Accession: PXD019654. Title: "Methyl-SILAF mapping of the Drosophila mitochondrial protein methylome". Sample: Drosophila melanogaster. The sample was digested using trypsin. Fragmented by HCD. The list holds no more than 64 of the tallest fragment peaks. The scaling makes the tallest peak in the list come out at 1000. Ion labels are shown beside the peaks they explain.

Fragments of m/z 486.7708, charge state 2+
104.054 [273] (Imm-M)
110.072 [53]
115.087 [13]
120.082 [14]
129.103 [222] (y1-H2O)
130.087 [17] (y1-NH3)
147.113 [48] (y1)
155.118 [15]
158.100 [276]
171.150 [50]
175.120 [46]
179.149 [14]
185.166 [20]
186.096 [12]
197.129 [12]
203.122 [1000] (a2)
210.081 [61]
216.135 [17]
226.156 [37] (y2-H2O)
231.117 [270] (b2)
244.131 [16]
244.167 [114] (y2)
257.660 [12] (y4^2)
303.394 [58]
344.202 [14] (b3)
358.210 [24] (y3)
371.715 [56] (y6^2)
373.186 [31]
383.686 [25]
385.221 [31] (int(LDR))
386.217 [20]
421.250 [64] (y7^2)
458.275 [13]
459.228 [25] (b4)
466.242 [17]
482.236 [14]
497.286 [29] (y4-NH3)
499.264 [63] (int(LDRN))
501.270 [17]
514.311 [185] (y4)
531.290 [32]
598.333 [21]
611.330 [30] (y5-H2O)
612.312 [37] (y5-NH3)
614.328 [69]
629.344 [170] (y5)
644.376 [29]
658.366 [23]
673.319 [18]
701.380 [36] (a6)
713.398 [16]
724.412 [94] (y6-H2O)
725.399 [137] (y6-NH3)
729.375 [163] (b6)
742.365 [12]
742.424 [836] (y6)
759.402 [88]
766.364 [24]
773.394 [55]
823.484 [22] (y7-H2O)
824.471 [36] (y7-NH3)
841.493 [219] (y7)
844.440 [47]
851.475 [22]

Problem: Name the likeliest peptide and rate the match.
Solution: MVLDRNPK (prob. 99%)

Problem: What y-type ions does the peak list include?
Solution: y1, y2, y3, y4, y5, y6 and y7.

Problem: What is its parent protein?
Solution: Catalase (Cat, P17336), residues 314 to 321.

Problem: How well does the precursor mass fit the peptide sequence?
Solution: Calc. m/z 486.7684, error +4.9 ppm.

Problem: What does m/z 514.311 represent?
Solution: The ion observed at m/z 514.311 is y4. It represents the last 4 residues (RNPK), charge 1+.